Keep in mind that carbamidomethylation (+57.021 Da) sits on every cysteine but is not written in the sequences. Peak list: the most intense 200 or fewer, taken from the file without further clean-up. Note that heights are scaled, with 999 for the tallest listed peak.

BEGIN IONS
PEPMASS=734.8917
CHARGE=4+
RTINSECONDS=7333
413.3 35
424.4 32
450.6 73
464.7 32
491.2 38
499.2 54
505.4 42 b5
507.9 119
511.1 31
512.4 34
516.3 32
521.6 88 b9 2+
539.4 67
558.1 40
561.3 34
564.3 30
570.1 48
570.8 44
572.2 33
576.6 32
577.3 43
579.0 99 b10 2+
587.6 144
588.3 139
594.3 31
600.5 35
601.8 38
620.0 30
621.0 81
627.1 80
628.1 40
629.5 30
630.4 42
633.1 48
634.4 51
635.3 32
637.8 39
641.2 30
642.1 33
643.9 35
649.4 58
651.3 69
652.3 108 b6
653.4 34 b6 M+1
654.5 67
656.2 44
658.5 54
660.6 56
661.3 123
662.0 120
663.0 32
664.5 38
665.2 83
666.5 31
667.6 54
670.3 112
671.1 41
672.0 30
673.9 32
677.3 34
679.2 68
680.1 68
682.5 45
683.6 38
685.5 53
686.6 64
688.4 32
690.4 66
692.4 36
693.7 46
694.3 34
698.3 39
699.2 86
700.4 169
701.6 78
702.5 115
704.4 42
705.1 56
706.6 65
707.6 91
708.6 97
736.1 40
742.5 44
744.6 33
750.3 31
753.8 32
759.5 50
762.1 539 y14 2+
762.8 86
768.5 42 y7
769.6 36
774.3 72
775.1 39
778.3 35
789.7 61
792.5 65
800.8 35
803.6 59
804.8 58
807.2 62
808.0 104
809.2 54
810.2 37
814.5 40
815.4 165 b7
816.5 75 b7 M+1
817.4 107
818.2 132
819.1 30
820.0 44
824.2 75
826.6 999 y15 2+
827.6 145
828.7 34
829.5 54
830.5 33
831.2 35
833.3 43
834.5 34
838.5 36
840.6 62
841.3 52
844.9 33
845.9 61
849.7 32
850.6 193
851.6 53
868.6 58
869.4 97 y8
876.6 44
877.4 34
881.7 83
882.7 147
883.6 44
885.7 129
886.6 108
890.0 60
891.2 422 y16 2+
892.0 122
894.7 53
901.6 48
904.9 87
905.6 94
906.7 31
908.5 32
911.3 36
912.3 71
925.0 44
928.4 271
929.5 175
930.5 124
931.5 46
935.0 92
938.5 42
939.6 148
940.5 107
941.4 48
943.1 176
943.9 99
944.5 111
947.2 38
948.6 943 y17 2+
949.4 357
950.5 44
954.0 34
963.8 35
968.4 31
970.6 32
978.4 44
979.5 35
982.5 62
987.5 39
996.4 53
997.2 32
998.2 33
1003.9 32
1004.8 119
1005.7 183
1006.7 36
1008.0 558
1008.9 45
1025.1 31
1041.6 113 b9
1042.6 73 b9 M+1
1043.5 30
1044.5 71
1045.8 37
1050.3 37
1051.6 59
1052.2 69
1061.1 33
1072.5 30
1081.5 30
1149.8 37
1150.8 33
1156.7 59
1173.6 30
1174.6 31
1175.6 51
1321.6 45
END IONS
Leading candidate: K(+8)PTGLFYLLDEESNFPHATSQTLLAK(+8) (99%)
Mods: a heavy SILAC label on K1 and a heavy SILAC label on K26 | Calculated monoisotopic mass: 2935.5302 Da | Precursor error: +2.5 ppm | Intensity explained: 24% | Backbone bonds with an ion: 9 of 25 | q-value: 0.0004 | Protein match: Unconventional myosin-IXb (MYO9B, Q13459) | Residues: 585-610 | Protein's organism: Homo sapiens | Neutral mass: 2935.538 Da | Order not fixed by the main ion series: K1-L5, S13-A18, S20-K26

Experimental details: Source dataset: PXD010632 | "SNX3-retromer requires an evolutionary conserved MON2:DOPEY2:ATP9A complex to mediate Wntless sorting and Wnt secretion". Sample from Homo sapiens. The sample: strain: RPE-1; material: cell lysate; extract: GFP nanotrap immunoprecipitation; silac channels: GFP (light), GFP-SNX3 (medium), GFP-SNX12 (heavy). The peptides come from proteins digested with trypsin. Which instrument and fragmentation? LTQ Orbitrap Velos and CID. Fragment tolerance: 0.5 m/z.